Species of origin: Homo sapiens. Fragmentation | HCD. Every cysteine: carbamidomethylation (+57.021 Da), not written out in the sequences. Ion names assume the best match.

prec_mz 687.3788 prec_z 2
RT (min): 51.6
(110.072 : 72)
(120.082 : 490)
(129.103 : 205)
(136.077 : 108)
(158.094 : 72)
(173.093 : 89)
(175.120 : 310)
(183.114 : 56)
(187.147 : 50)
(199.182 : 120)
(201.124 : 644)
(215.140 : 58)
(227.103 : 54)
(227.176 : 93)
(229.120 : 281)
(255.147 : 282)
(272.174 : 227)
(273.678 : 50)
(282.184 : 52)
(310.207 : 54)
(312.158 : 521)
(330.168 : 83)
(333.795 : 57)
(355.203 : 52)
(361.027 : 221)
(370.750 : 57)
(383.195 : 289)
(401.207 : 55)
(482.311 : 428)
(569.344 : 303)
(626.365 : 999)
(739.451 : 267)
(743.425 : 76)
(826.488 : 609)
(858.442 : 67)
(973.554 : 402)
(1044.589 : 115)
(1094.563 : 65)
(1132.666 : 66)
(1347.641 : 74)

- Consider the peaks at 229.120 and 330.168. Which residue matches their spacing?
  The distance between the peaks is 101.048, which fits the residue mass of threonine (T), 101.048.

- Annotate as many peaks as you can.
  175.120: y1+
272.174: y2+
482.311: y4+
569.344: y5+
626.365: y6+
739.451: y7+
826.488: y8+
973.554: y9+
1044.589: y10+
229.120: b2+
330.168: b3+
401.207: b4+
158.094: y1-NH3+
255.147: y2-NH3+
312.158: b3-H2O+
383.195: b4-H2O+
201.124: a2+
173.093: internal TA
187.147: internal LT-CO
215.140: internal LT
355.203: internal LGSP
120.082: imm F

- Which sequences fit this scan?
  {"DLTAFSLGSPLPR": "near certain, 99%"}

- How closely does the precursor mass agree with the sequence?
  That is an error of +5.8 ppm, since the calculated m/z is 687.3748.

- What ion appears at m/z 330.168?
  The peak at m/z 330.168 is the ion b3+, which here means the first 3 residues (DLT), charge 1+.

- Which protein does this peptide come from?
  Amine oxidase [copper-containing] 2 (AOC2, O75106), residues 569 to 581.

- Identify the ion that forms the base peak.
  m/z 626.365 corresponds to y6+, i.e. the last 6 residues (GSPLPR), charge 1+.